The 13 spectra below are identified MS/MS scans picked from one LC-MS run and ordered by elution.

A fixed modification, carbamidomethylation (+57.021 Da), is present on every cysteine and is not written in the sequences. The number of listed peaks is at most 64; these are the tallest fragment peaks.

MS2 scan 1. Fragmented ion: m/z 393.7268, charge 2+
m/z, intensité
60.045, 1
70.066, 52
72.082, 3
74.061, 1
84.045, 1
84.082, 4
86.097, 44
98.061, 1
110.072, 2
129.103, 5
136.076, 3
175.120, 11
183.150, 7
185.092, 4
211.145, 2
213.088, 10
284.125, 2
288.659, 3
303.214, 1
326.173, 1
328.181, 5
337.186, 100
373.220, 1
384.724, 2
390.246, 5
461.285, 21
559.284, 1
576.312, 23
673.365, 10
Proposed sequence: LPDASKR
Match confidence: 99%
PTMs: none; Theoretical neutral mass: 785.4396 Da; Bond coverage: 6 of 6
Peak labels: immonium S = 60.05 | immonium P = 70.07 | immonium K-NH3 = 84.08 | immonium L/I = 86.10 | y1 = 175.12 | a2 = 183.15 | internal PD-CO = 185.09 | b2 = 211.15 | internal PD = 213.09 | internal PDA = 284.13 | y5++ = 288.66 | y2 = 303.21 | b3 = 326.17 | y6-H2O++ = 328.18 | y6++ = 337.19 | y3-NH3 = 373.22 | precursor-H2O++ = 384.72 | y3 = 390.25 | y4 = 461.29 | y5-NH3 = 559.28 | y5 = 576.31 | y6 = 673.37

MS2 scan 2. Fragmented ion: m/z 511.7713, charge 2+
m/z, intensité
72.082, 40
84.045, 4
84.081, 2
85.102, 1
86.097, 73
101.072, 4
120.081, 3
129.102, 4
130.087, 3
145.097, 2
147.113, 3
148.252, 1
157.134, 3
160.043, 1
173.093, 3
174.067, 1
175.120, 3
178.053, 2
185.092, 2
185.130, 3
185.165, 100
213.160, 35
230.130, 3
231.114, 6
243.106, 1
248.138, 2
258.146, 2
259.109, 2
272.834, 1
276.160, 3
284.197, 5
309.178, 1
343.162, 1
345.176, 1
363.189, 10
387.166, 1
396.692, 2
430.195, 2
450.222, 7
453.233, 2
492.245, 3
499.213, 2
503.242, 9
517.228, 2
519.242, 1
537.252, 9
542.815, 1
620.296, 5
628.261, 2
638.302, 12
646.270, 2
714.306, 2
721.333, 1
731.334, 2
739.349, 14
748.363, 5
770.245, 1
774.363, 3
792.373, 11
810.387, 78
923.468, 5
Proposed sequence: VIATTSSSEK
Match confidence: 99%
PTMs: none; Theoretical neutral mass: 1021.5292 Da; Bond coverage: 9 of 9
Peak labels: immonium V = 72.08 | immonium E-H2O = 84.05 | immonium K-NH3 = 84.08 | immonium L/I = 86.10 | y1-H2O = 129.10 | y1-NH3 = 130.09 | internal AT-CO = 145.10 | y1 = 147.11 | internal IA-CO = 157.13 | internal AT = 173.09 | internal IA = 185.13 | a2 = 185.17 | b2 = 213.16 | y2-H2O = 258.15 | y2 = 276.16 | b3 = 284.20 | y3-H2O = 345.18 | y3 = 363.19 | y8-H2O++ = 396.69 | y4 = 450.22 | y9-H2O++ = 453.23 | y5-H2O = 519.24 | y5 = 537.25 | y6-H2O = 620.30 | y6 = 638.30 | y7-H2O = 721.33 | y7 = 739.35 | y8-H2O = 792.37 | y8 = 810.39 | y9 = 923.47

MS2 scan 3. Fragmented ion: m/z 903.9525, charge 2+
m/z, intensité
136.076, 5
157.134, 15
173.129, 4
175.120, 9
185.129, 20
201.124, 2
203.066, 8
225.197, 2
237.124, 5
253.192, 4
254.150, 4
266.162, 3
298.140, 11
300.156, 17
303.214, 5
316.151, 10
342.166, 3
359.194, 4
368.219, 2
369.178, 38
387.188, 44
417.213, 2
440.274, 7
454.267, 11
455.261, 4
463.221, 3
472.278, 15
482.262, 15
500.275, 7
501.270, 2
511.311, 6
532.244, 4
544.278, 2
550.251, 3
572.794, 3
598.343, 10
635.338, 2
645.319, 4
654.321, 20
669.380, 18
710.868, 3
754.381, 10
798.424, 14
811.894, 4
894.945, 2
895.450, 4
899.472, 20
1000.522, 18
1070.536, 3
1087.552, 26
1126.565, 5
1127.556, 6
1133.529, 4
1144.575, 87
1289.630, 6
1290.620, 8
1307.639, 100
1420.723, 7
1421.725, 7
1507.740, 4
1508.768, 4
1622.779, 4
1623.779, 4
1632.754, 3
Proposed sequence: ALDSIYGSTTEASAHKR
Match confidence: 99%
PTMs: none; Theoretical neutral mass: 1805.8908 Da; Bond coverage: 15 of 16
Peak labels: immonium Y = 136.08 | a2 = 157.13 | internal SI-CO = 173.13 | y1 = 175.12 | b2 = 185.13 | internal SI = 201.12 | internal DS = 203.07 | internal HK = 266.16 | internal LDS-H2O = 298.14 | b3 = 300.16 | y2 = 303.21 | internal LDS = 316.15 | a4 = 359.19 | b4-H2O = 369.18 | b4 = 387.19 | y3 = 440.27 | a5 = 472.28 | b5-H2O = 482.26 | b5 = 500.28 | y4 = 511.31 | y10++ = 544.28 | y11++ = 572.79 | y5 = 598.34 | y12++ = 654.32 | y6 = 669.38 | y13++ = 710.87 | y14++ = 754.38 | y7 = 798.42 | y15++ = 811.89 | precursor-H2O++ = 894.95 | precursor-NH3++ = 895.45 | y8 = 899.47 | y9 = 1000.52 | y10 = 1087.55 | y11-H2O = 1126.57 | y11-NH3 = 1127.56 | y11 = 1144.58 | y12-H2O = 1289.63 | y12-NH3 = 1290.62 | y12 = 1307.64 | y13 = 1420.72 | y13 isotope = 1421.73 | y15 = 1622.78 | y15 isotope = 1623.78

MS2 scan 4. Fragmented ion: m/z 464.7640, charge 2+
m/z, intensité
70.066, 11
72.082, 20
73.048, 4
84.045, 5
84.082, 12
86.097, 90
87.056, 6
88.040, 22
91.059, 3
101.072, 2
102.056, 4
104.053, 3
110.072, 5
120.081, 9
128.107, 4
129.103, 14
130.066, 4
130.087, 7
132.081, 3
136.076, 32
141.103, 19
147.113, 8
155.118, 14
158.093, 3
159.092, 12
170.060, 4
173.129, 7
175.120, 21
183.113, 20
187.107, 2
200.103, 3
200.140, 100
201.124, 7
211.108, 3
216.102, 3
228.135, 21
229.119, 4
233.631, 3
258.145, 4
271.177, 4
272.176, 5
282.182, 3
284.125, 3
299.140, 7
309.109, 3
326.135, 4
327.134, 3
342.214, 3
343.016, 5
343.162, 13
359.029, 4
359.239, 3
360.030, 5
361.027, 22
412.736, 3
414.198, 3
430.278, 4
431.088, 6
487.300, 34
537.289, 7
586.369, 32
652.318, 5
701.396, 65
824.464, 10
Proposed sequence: NIDVGAALR
Match confidence: 99%
PTMs: none; Theoretical neutral mass: 927.5138 Da; Bond coverage: 6 of 8
Peak labels: immonium V = 72.08 | immonium L/I = 86.10 | a1 = 87.06 | immonium D = 88.04 | y1-NH3 = 158.09 | y1 = 175.12 | internal GAA = 200.10 | a2 = 200.14 | internal ID-CO = 201.12 | b2-NH3 = 211.11 | b2 = 228.14 | internal ID = 229.12 | y2-NH3 = 271.18 | b3-NH3 = 326.14 | y3-NH3 = 342.21 | b3 = 343.16 | y3 = 359.24 | y4 = 430.28 | y5 = 487.30 | y6 = 586.37 | y7 = 701.40

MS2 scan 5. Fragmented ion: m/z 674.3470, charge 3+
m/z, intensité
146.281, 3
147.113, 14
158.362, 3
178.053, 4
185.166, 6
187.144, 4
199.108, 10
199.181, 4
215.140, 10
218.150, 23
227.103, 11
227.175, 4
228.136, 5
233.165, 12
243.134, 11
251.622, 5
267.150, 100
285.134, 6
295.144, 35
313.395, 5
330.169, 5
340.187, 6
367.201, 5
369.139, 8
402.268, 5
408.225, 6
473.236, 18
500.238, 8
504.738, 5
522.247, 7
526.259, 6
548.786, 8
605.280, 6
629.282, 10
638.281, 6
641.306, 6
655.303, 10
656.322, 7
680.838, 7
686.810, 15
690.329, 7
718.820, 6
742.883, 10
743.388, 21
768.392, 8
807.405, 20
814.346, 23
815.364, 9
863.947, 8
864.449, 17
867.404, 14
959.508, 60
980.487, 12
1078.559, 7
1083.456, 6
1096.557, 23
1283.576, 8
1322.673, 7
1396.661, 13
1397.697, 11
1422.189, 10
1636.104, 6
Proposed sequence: FFIESSTIHPETTEAIAK
Match confidence: 99%
PTMs: none; Theoretical neutral mass: 2020.0153 Da; Bond coverage: 8 of 17
Peak labels: y1 = 147.11 | internal TI-CO = 187.14 | internal PE-CO = 199.11 | internal TI = 215.14 | y2 = 218.15 | internal PE = 227.10 | internal IE = 243.13 | a2 = 267.15 | b2 = 295.14 | y4 = 402.27 | b3 = 408.23 | y10++ = 548.79 | internal PETTEA = 629.28 | y14++ = 742.88 | y15++ = 807.41 | y16++ = 863.95 | y9 = 959.51 | y10-H2O = 1078.56 | y10 = 1096.56

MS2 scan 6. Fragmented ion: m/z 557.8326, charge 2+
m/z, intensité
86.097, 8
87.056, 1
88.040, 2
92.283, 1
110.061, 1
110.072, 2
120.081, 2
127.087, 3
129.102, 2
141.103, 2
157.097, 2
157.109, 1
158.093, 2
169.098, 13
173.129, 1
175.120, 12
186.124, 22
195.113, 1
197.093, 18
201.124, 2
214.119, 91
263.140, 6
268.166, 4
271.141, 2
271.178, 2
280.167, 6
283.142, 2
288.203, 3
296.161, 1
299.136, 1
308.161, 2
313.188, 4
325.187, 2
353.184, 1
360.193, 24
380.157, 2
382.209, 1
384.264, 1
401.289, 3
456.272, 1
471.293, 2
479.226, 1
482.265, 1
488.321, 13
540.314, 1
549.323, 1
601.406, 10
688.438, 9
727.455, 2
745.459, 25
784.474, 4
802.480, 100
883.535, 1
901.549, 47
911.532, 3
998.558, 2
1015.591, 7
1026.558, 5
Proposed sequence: VNVGGSISLLR
Match confidence: 99%
PTMs: none; Theoretical neutral mass: 1113.6506 Da; Bond coverage: 10 of 10
Peak labels: immonium L/I = 86.10 | immonium N = 87.06 | internal VG-CO = 129.10 | internal VG = 157.10 | y1-H2O = 157.11 | y1-NH3 = 158.09 | internal SI-CO = 173.13 | y1 = 175.12 | a2 = 186.12 | b2-NH3 = 197.09 | internal SI = 201.12 | b2 = 214.12 | internal NVG = 271.14 | y2-NH3 = 271.18 | y2 = 288.20 | b3-NH3 = 296.16 | b3 = 313.19 | b4-NH3 = 353.18 | y3-NH3 = 384.26 | y3 = 401.29 | y4-NH3 = 471.29 | y4 = 488.32 | precursor-NH3++ = 549.32 | y5 = 601.41 | y6 = 688.44 | y7-H2O = 727.46 | y7 = 745.46 | y8-H2O = 784.47 | y8 = 802.48 | y9-H2O = 883.54 | y9 = 901.55 | y10-NH3 = 998.56 | y10 = 1015.59

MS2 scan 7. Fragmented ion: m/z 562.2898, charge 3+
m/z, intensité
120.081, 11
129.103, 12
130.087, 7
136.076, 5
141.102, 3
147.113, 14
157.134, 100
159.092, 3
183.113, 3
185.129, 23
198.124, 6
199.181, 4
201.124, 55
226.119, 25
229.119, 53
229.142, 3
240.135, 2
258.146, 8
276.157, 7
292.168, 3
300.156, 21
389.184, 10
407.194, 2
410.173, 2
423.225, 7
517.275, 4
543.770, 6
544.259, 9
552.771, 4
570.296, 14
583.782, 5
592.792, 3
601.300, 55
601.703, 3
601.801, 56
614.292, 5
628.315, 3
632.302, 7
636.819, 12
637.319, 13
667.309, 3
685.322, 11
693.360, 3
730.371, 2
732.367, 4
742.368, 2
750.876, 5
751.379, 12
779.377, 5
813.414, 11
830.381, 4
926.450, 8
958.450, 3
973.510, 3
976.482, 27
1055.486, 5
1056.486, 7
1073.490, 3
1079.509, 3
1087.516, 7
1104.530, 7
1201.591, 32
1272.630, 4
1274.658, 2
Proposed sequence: AIDLAPQYKDFFEK
Match confidence: 99%
PTMs: none; Theoretical neutral mass: 1683.8508 Da; Bond coverage: 12 of 13
Peak labels: immonium F = 120.08 | y1-H2O = 129.10 | y1-NH3 = 130.09 | immonium Y = 136.08 | y1 = 147.11 | a2 = 157.13 | b2 = 185.13 | internal PQ-CO = 198.12 | internal ID-CO = 201.12 | internal PQ = 226.12 | internal ID = 229.12 | y2-H2O = 258.15 | y2 = 276.16 | internal YK = 292.17 | b3 = 300.16 | internal PQY = 389.18 | internal YKD = 407.19 | internal DFF = 410.17 | y3 = 423.23 | internal PQYK = 517.28 | y8-H2O++ = 543.77 | y8-NH3++ = 544.26 | y8++ = 552.77 | y4 = 570.30 | y9-NH3++ = 592.79 | y9++ = 601.30 | y9++ isotope = 601.80 | internal PQYKD = 632.30 | y10++ = 636.82 | y10++ isotope = 637.32 | y5-H2O = 667.31 | y5 = 685.32 | y11++ = 693.36 | y12-NH3++ = 742.37 | y12++ = 750.88 | internal PQYKDF = 779.38 | y6 = 813.41 | y7 = 976.48 | y8-NH3 = 1087.52 | y8 = 1104.53 | y9 = 1201.59 | y10 = 1272.63

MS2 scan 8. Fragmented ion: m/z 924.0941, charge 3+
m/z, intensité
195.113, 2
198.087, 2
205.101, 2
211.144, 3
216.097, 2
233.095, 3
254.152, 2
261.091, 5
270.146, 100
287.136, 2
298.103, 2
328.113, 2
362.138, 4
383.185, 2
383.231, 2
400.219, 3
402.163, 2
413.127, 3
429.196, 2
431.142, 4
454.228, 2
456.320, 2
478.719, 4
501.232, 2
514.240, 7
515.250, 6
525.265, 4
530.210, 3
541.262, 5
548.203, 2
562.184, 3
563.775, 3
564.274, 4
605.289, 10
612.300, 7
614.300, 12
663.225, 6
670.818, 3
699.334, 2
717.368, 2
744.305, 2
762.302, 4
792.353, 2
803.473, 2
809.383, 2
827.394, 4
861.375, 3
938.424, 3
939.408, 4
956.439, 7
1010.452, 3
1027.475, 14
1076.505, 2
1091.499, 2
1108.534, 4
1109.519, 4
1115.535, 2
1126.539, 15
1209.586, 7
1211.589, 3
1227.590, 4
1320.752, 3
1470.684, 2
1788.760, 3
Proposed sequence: SPLNEASQEAVTMEADDVVDASQLPPG
Match confidence: 90%
PTMs: none; Theoretical neutral mass: 2769.2651 Da; Bond coverage: 11 of 26
Peak labels: internal PP = 195.11 | internal SQ-H2O = 198.09 | internal TM-CO = 205.10 | internal PL = 211.14 | internal SQ = 216.10 | internal TM = 233.10 | internal ME = 261.09 | y3 = 270.15 | internal ASQ = 287.14 | internal TME = 362.14 | y4 = 383.23 | internal ASQL = 400.22 | internal NEAS = 402.16 | internal EADD = 431.14 | internal PLNEA = 525.27 | b5 = 541.26 | b6 = 612.30 | b7 = 699.33 | b8-H2O = 809.38 | b8 = 827.39 | b9-H2O = 938.42 | b9-NH3 = 939.41 | b9 = 956.44 | b10-NH3 = 1010.45 | b10 = 1027.48 | b11-H2O = 1108.53 | b11-NH3 = 1109.52 | b11 = 1126.54 | b12-H2O = 1209.59 | b12 = 1227.59 | b17 = 1788.76

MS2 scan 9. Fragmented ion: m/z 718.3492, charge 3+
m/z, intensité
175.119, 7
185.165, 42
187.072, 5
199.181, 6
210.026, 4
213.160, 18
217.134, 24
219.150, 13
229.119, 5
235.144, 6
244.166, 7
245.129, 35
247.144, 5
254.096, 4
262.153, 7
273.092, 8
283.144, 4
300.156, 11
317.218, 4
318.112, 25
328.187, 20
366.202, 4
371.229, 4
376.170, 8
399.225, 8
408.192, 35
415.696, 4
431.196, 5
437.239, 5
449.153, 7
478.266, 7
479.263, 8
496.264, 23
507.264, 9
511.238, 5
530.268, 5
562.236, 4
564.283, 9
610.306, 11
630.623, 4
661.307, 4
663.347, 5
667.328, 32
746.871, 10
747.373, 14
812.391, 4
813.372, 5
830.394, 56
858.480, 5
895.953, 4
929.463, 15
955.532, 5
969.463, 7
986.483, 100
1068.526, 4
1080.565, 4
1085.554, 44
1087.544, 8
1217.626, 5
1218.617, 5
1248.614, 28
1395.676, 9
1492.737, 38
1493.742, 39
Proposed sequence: VLDAMMPFYVGVYGNPHSR
Match confidence: 99%
PTMs: none; Theoretical neutral mass: 2152.0234 Da; Bond coverage: 16 of 18
Peak labels: y1 = 175.12 | a2 = 185.17 | internal DA = 187.07 | b2 = 213.16 | internal PF-CO = 217.13 | internal LD = 229.12 | internal PF = 245.13 | y2 = 262.15 | internal LDA = 300.16 | internal DAM = 318.11 | b3 = 328.19 | a4 = 371.23 | internal MPF = 376.17 | b4 = 399.23 | internal PFY = 408.19 | y7++ = 415.70 | internal LDAM = 431.20 | internal DAMM = 449.15 | y4 = 496.26 | internal PFYV = 507.26 | b5 = 530.27 | internal PFYVG = 564.28 | y5 = 610.31 | b6 = 661.31 | internal PFYVGV = 663.35 | y6 = 667.33 | y13++ = 746.87 | y13++ isotope = 747.37 | y14++ = 812.39 | y7-NH3 = 813.37 | y7 = 830.39 | y8 = 929.46 | y9-NH3 = 969.46 | y9 = 986.48 | y10-NH3 = 1068.53 | y10 = 1085.55 | y11 = 1248.61 | y12 = 1395.68 | y13 = 1492.74 | y13 isotope = 1493.74

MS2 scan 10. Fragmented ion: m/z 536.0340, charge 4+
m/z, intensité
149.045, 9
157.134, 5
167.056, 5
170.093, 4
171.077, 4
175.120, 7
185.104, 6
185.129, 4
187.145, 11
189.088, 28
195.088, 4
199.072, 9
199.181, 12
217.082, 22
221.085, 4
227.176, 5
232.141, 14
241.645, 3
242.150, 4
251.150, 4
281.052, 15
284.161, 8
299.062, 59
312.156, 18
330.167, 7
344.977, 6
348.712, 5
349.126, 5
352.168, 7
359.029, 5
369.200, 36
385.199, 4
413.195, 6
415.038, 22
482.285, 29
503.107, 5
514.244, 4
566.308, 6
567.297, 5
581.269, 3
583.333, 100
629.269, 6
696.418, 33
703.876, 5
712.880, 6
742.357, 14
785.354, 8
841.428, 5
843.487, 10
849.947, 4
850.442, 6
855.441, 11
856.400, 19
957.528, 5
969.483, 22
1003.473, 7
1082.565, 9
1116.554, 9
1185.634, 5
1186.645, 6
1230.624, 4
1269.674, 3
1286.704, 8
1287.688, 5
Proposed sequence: DTILAGFHTDLNFLTIHGR
Match confidence: 99%
PTMs: none; Theoretical neutral mass: 2140.1065 Da; Bond coverage: 13 of 18
Peak labels: internal LA-CO = 157.13 | y1 = 175.12 | y3++ = 185.10 | internal LA = 185.13 | a2 = 189.09 | internal HG = 195.09 | b2-H2O = 199.07 | internal IL-CO = 199.18 | b2 = 217.08 | internal IL = 227.18 | y2 = 232.14 | y4++ = 241.65 | internal LAG = 242.15 | internal IH = 251.15 | b3-H2O = 312.16 | b3 = 330.17 | y6++ = 348.71 | y3 = 369.20 | internal AGFH = 413.20 | y4 = 482.29 | y5-NH3 = 566.31 | y5 = 583.33 | y6 = 696.42 | y15-NH3++ = 841.43 | y7 = 843.49 | y15++ = 849.95 | y15++ isotope = 850.44 | b8 = 855.44 | y8 = 957.53 | y10 = 1185.63 | y10 isotope = 1186.65

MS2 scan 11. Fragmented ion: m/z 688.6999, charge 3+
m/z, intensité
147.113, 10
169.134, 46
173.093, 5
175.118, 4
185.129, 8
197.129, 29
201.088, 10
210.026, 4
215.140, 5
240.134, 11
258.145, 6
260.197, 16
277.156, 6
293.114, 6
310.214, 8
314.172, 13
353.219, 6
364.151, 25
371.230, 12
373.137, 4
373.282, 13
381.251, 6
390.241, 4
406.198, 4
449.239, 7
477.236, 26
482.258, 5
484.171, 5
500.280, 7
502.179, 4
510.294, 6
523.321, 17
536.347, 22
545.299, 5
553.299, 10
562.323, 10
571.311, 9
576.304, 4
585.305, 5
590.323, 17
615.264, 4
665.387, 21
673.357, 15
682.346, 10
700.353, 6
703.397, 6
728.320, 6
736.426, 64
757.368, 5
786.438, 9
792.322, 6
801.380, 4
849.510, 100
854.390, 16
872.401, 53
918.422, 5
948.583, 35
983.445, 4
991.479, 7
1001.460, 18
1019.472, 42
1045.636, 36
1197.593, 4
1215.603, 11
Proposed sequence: EKIEAEGDFPVIAEYLLK
Match confidence: 99%
PTMs: none; Theoretical neutral mass: 2063.0827 Da; Bond coverage: 15 of 17
Peak labels: y1 = 147.11 | internal PV-CO = 169.13 | internal EA-CO = 173.09 | internal IA = 185.13 | internal PV = 197.13 | internal EA = 201.09 | b2-H2O = 240.13 | b2 = 258.15 | y2 = 260.20 | b5-H2O++ = 277.16 | internal EY = 293.11 | internal PVI = 310.21 | internal IEA = 314.17 | b3-H2O = 353.22 | internal AEY = 364.15 | b3 = 371.23 | internal AEGD = 373.14 | y3 = 373.28 | internal PVIA = 381.25 | internal YLL = 390.24 | internal EYL = 406.20 | internal IAEY = 477.24 | b4-H2O = 482.26 | internal PVIAE = 510.29 | y9++ = 523.32 | y4 = 536.35 | b5-H2O = 553.30 | b5 = 571.31 | y5 = 665.39 | internal PVIAEY = 673.36 | b6-H2O = 682.35 | b6 = 700.35 | y6 = 736.43 | b7 = 757.37 | y7 = 849.51 | b8-H2O = 854.39 | b8 = 872.40 | y8 = 948.58 | a9 = 991.48 | b9-H2O = 1001.46 | b9 = 1019.47 | y9 = 1045.64 | b11-H2O = 1197.59 | b11 = 1215.60

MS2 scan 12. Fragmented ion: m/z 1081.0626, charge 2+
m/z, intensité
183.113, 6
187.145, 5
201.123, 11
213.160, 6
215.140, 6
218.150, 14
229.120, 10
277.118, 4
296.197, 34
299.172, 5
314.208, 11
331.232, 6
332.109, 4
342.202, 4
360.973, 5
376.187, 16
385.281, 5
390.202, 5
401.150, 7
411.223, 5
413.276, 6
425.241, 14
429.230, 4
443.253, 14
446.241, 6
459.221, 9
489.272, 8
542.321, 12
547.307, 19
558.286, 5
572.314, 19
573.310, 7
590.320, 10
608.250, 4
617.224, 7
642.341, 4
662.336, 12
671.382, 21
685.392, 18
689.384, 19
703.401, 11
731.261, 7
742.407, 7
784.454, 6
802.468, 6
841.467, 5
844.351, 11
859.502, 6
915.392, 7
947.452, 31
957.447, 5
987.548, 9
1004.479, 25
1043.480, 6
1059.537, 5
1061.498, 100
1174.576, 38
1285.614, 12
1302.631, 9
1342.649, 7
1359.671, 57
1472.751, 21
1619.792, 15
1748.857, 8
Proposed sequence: VTIVEFLGQIGGPGMDSEIAK
Match confidence: 99%
PTMs: none; Theoretical neutral mass: 2160.1137 Da; Bond coverage: 15 of 20
Peak labels: b2-H2O = 183.11 | internal TI-CO = 187.15 | b2 = 201.12 | internal IV = 213.16 | internal TI = 215.14 | y2 = 218.15 | internal VE = 229.12 | internal EF = 277.12 | b3-H2O = 296.20 | internal LGQ = 299.17 | b3 = 314.21 | y3 = 331.23 | internal DSE = 332.11 | internal IVE = 342.20 | internal VEF = 376.19 | a4 = 385.28 | internal EFL = 390.20 | internal PGMD = 401.15 | b4 = 413.28 | y4-NH3 = 443.25 | internal FLGQ = 446.24 | internal IVEF = 489.27 | b5 = 542.32 | y5 = 547.31 | internal PGMDSE = 617.22 | y6 = 662.34 | b6-H2O = 671.38 | b6 = 689.38 | b7-H2O = 784.45 | b7 = 802.47 | b8-H2O = 841.47 | b8 = 859.50 | y9 = 947.45 | b9 = 987.55 | y10 = 1004.48 | y11-H2O = 1043.48 | y11 = 1061.50 | y12 = 1174.58 | y13-NH3 = 1285.61 | y13 = 1302.63 | y14-NH3 = 1342.65 | y14 = 1359.67 | y15 = 1472.75 | y16 = 1619.79 | y17 = 1748.86

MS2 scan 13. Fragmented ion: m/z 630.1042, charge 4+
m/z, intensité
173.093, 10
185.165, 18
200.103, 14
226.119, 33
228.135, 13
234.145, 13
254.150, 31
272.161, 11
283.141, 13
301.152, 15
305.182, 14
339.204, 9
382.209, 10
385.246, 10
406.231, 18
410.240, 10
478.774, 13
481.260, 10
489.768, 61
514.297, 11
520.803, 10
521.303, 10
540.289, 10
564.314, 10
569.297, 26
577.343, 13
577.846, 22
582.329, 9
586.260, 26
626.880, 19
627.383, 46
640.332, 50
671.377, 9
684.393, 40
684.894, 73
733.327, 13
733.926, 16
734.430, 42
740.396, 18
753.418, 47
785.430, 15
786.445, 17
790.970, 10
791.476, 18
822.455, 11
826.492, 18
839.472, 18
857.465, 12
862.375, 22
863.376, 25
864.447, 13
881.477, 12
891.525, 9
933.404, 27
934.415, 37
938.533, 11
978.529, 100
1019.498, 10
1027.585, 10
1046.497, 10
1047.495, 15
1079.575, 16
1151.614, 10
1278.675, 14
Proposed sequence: ASIINTASVVALVGAATPQLAYTASK
Match confidence: 99%
PTMs: none; Theoretical neutral mass: 2516.3850 Da; Bond coverage: 15 of 25
Peak labels: internal TA = 173.09 | internal GAA = 200.10 | internal PQ = 226.12 | internal IN = 228.14 | y2 = 234.15 | b3-H2O = 254.15 | b3 = 272.16 | internal GAAT = 301.15 | y3 = 305.18 | internal PQL = 339.20 | b4 = 385.25 | y4 = 406.23 | internal PQLA = 410.24 | y9-NH3++ = 481.26 | y9++ = 489.77 | y10++ = 540.29 | y5 = 569.30 | b6-H2O = 582.33 | y6 = 640.33 | b7 = 671.38 | b8-H2O = 740.40 | y7 = 753.42 | y17-NH3++ = 822.46 | b9-H2O = 839.47 | b9 = 857.47 | y8-NH3 = 864.45 | y8 = 881.48 | b10-H2O = 938.53 | y9 = 978.53 | b11 = 1027.59 | y10 = 1079.58 | y13 = 1278.68
Further peaks fit a co-eluting peptide: RDENAFEALVDVIVRPAAGVGGTR/4 at m/z 628.84, with b5 = 586.26 | b6 = 733.33 | y9 = 785.43 | b7 = 862.38 | b8 = 933.40 | b9 = 1046.50

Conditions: Source organism: Fusarium graminearum. Conditions of this sample: extract: stress granule-enriched fraction. Proteolysis was carried out with trypsin. The experiment used Q Exactive as its mass spectrometer.